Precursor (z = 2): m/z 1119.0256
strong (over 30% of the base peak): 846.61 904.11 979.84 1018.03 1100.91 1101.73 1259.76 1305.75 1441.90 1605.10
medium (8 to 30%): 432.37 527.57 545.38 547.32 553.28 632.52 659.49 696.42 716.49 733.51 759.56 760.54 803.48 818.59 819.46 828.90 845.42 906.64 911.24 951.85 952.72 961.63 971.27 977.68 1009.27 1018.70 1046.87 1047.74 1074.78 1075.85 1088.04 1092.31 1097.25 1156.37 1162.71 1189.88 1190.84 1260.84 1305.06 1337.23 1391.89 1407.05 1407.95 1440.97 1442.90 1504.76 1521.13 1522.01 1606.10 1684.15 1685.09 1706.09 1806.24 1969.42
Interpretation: SDIDTTYK(+8.01)DDNDITSIYNK(+8.01) - 99%
Modified residues: a heavy SILAC label on K8 and a heavy SILAC label on K19
Formula: C82[13C]12H145N19[15N]4O39
Calculated mass: 2236.0354 Da
Precursor error: +0.6 ppm
Matched intensity: 55%
Bond coverage: 14 of 18
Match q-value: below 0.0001
Source protein: Phage cI-like repressor (NWMN_1921, A0A0H3KDZ7)
Residues: 65-83
Taxon: Staphylococcus aureus
Precursor neutral mass: 2236.037 Da
Stretches of unproven order: S1-D2, I3-D4, Y17-K19
Ions assigned:
432.37 → y3 +YNK(+8.01)
545.38 → y4 +I
632.52 → y5 +S
733.51 → y6 +T
846.61 → y7 +I
961.63 → y8 +D
1190.84 → y10 +DN
1305.75 → y11 +D
1441.90 → y12 +K(+8.01)
1605.10 → y13 +Y
1706.09 → y14 +T
904.11 → y15++ +T
1018.03 → y17++ +ID
1047.74 → b9
1162.71 → b10 +D
1391.89 → b12 +ND
1504.76 → b13 +I
1806.24 → b16 +TSI
527.57 → y4-H2O
716.49 → y6-NH3
1259.76 → b11-NH3
1075.85 → y9 or y18++
1260.84 → b11-NH3 M+1
1442.90 → y12 M+1
1606.10 → y13 M+1

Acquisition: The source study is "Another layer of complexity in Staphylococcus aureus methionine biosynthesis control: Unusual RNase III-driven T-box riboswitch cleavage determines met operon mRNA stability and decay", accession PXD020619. Origin (species): Staphylococcus aureus subsp. aureus str. Newman. The sample was digested using trypsin. Method used for fragmentation: CID. The fragment scans are low resolution (about ±0.5 m/z).